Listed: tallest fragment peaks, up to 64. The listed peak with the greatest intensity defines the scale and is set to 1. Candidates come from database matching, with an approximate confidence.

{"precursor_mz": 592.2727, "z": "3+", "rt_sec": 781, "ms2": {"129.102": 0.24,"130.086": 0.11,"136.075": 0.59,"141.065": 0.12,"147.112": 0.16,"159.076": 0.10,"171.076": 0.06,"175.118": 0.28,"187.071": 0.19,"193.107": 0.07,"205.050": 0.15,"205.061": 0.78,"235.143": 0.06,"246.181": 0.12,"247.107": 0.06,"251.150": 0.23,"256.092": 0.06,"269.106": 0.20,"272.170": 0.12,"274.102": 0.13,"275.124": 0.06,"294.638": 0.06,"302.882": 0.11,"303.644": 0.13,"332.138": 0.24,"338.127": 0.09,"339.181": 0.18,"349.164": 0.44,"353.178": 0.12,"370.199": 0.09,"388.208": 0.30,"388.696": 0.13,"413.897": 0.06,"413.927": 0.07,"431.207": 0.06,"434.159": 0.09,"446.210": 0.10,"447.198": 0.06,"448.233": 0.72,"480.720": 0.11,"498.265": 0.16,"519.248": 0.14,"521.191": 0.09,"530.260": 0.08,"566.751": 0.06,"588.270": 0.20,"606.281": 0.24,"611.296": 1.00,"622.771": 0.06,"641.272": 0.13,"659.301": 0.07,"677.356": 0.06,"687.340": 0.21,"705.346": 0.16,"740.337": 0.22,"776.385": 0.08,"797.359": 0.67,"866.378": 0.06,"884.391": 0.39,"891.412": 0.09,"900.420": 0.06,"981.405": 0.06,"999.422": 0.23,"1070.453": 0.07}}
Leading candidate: LHHMSVADSGEYVC[Propionamide]R
Confidence: 90%
PTMs: propionamide on C14; Theoretical neutral mass: 1773.7927 Da; Precursor mass error: +2.0 ppm; Explained intensity: 71%; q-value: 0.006; Organism: Mus musculus; Stretches of unproven order: L1-H2
What each peak is: 611.296 y4 | 448.233 y3 | 797.359 y6 | 136.075 Imm-Y | 349.164 y2 | 884.391 y7 | 388.208 b3 | 175.118 y1 | 332.138 y2-NH3 | 606.281 b5 | 999.422 y8 | 251.150 b2 | 740.337 y5 | 687.340 b6-H2O | 588.270 b5-H2O | 269.106 HM internal | 187.071 AD internal | 705.346 b6 | 519.248 b4 | 274.102 ADS internal | 303.644 b5²⁺ | 388.696 b7²⁺ | 353.178 b6²⁺ | 480.720 b9-H2O²⁺ | 159.076 AD-CO internal | 446.210 b8²⁺ | 370.199 b3-H2O | 891.412 b8 | 776.385 b7 | 1070.453 y9 | 275.124 HH internal | 256.092 ADS-H2O internal | 866.378 y7-H2O | 431.207 y3-NH3 | 677.356 a6 | 294.638 b5-H2O²⁺ | 981.405 y8-H2O

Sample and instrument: This sample is of Mus musculus origin. Sample details: treatment: anti-MCCA antibody pull-down. Proteolysis: trypsin. MS instrument: Q Exactive | fragmentation: HCD.